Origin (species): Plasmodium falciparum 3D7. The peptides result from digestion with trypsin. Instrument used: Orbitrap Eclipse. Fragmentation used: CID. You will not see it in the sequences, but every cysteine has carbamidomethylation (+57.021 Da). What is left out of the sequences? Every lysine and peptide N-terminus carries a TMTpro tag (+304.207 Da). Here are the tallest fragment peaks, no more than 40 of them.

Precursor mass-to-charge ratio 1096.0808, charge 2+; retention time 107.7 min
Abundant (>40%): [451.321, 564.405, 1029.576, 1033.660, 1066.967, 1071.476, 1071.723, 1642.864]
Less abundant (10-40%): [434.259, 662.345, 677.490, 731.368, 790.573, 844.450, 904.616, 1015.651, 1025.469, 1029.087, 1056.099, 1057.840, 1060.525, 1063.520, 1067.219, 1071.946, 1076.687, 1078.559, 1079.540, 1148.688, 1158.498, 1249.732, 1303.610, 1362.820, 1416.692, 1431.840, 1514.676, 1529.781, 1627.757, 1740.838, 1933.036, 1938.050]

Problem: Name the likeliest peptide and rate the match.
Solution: ENNS[Phospho]LTDENLLLK
Posterior probability: 0.99

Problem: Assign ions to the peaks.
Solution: y1 = 451.321, y2 = 564.405, y3 = 677.490, y4 = 790.573, y5 = 904.616, y6 = 1033.660, y7 = 1148.688, y8 = 1249.732, y9 = 1362.820, b1 = 434.259, b3 = 662.345, b7 = 1158.498, b10 = 1514.676, b11 = 1627.757, b12 = 1740.838, y6-H2O = 1015.651, y10-H3PO4 = 1431.840, b4-H3PO4 = 731.368, b5-H3PO4 = 844.450, b6-H2O = 1025.469, b7-H3PO4 = 1060.525, b9-H3PO4 = 1303.610, b10-H3PO4 = 1416.692, b11-H3PO4 = 1529.781, b12-H3PO4 = 1642.864

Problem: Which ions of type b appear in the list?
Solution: b1, b3, b7, b10, b11 and b12.

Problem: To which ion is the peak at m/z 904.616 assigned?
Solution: Peak at m/z 904.616, assigned y5: the last 5 residues (NLLLK), charge 1+.

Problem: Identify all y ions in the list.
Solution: y1, y2, y3, y4, y5, y6, y7, y8 and y9.

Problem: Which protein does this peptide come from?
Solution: RING zinc finger protein, putative (PF3D7_1012000, Q8IJS5), residues 642 to 654.